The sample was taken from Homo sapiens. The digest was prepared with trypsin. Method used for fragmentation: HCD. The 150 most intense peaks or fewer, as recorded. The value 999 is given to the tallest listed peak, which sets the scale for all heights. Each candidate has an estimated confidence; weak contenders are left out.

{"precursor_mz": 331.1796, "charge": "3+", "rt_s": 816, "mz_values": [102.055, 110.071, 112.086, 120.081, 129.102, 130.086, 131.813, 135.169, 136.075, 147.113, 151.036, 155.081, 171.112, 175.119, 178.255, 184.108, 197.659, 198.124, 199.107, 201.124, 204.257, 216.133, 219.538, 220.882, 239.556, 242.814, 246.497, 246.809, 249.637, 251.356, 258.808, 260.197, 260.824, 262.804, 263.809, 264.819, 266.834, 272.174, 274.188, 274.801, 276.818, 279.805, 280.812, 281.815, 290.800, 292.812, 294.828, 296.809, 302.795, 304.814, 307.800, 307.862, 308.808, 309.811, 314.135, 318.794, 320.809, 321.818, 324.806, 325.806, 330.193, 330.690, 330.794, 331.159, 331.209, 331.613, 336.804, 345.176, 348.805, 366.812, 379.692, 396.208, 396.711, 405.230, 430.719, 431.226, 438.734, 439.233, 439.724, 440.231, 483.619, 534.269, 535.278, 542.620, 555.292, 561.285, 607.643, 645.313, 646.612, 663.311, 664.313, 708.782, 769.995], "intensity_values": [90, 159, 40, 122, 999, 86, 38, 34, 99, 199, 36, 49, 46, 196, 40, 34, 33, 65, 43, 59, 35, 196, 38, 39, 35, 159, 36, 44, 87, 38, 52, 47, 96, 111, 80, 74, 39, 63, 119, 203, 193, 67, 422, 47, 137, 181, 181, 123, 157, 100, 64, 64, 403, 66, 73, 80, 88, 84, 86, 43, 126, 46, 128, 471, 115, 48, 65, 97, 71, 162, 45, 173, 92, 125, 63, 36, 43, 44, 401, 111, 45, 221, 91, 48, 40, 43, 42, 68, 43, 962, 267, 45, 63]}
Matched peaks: 175.119 [y1] | 274.188 [y2] | 405.230 [y3] | 534.269 [y4] | 663.311 [y5] | 396.208 [y6++] | 439.724 [y7++] | 201.124 [b2] | 430.719 [y7-H2O++] | 345.176 [int. SKE] | 102.055 [Imm-E] | 112.086 [Imm-R-NH3] | 396.711 [y6++ isotope] | 664.313 [y5 isotope]
Proposed sequence: ISKEEMVR [99%]
Matched intensity: 26%
Cleavages seen: 7 of 7
Protein match: Sister chromatid cohesion protein PDS5 homolog B (PDS5B, Q9NTI5)
Taxon: Homo sapiens